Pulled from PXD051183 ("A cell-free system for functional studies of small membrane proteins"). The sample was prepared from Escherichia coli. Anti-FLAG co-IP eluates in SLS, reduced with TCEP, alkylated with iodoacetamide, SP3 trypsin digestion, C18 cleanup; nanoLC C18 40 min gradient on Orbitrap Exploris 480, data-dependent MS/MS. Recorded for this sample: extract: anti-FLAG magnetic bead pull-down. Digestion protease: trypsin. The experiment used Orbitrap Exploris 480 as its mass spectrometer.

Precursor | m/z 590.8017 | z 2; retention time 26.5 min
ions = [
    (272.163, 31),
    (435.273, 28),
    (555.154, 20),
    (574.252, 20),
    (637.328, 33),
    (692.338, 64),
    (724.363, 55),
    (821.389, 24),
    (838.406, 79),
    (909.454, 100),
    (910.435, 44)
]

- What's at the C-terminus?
  R = arginine.

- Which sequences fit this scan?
  TGLANSSDFLR
Probability correct: 99%
Runners-up: none in contention

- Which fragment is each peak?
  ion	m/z
y8	909.454
y7	838.406
y6	724.363
y5	637.328
b3	272.163
y3	435.273
y7-NH3	821.389

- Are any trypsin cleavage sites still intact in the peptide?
  None were missed.